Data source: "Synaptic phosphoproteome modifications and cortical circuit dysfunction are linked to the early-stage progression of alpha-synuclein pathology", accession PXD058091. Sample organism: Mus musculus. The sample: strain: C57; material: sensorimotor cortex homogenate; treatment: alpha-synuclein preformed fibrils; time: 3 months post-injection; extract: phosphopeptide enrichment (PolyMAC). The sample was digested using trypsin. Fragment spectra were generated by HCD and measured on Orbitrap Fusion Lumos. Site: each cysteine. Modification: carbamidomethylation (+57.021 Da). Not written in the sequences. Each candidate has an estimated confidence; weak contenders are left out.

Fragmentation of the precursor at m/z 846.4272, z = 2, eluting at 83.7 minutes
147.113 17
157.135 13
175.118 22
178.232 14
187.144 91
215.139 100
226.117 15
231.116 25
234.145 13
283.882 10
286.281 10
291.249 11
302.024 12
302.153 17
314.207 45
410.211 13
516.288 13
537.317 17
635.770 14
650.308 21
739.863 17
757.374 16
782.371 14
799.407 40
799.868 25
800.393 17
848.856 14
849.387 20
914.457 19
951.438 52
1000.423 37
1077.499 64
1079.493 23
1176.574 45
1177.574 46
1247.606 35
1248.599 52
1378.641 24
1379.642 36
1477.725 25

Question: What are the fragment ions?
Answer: y1+ +K = 147.113; y2+ +S = 234.145; y4+ +RF = 537.317; y6+ +FD = 799.407; y8+ +YD = 1077.499; y9+ +V = 1176.574; y10+ +A = 1247.606; y11+ +M = 1378.641; y12+ +V = 1477.725; b2+ +TL = 215.139; b3+ +V = 314.207; b5+ +MA = 516.288; y6-NH3+ = 782.371; a2+ = 187.144; int(VM) = 231.116; int(VMA) = 302.153; y9+ 13C = 1177.574; y10+ 13C = 1248.599; y11+ 13C = 1379.642

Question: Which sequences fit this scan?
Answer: TLVMAVYDFDRFSK
Est. probability: 99%

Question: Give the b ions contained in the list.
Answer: b2, b3 and b5.

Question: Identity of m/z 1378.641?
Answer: m/z 1378.641 is assigned as y11+, that is, the last 11 residues (MAVYDFDRFSK), charge 1+.

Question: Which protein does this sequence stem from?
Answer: Synaptotagmin-1 (Syt1, P46096), residues 223 to 236.

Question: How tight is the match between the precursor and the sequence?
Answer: That is an error of +0.6 ppm, since the calculated m/z is 846.4267.